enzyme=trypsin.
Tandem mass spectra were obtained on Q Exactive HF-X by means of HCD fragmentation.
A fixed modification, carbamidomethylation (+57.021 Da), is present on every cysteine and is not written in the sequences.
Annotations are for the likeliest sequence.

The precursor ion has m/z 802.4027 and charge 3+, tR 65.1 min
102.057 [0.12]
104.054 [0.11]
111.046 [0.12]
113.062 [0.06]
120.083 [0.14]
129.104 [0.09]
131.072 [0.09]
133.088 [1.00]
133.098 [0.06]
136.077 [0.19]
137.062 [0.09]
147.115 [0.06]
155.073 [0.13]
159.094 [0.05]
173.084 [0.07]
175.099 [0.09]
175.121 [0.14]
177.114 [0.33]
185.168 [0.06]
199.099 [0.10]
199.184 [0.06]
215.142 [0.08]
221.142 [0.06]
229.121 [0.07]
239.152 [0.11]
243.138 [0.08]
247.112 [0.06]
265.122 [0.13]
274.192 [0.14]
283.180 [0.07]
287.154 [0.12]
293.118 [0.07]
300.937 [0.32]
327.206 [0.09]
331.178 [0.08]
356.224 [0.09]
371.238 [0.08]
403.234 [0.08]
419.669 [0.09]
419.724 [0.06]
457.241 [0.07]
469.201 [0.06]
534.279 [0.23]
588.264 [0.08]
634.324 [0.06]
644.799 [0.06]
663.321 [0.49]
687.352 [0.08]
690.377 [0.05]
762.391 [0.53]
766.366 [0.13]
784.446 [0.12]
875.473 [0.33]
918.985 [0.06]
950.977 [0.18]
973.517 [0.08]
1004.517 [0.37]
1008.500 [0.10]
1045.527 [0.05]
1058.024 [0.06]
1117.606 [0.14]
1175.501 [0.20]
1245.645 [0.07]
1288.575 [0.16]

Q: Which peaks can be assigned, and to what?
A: 175.121 (y(1)); 274.192 (y(2)); 403.234 (y(3)); 534.279 (y(4)); 663.321 (y(5)); 762.391 (y(6)); 875.473 (y(7)); 1004.517 (y(8)); 1117.606 (y(9)); 457.241 (b(4)); 229.121 (b(4) 2+); 687.352 (b(6)); 1175.501 (b(10)); 588.264 (b(10) 2+); 1288.575 (b(11)); 644.799 (b(11) 2+); 356.224 (int(ELL)); 102.057 (E immonium); 104.054 (M immonium)

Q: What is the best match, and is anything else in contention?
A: NKVDMVDDEELLELVEMEVR
How sure: almost certain, 99%

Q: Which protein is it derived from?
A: Elongation factor Tu (tuf, A0A2R7ZTT3, Carnobacterium divergens), residues 136 to 155; number of other genes with the same peptide: 1.

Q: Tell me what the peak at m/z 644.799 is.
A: The peak at m/z 644.799 is assigned to b(11) 2+, which represents the first 11 residues (NKVDMVDDEEL), charge 2+.

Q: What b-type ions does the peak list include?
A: b4, b6, b10 and b11.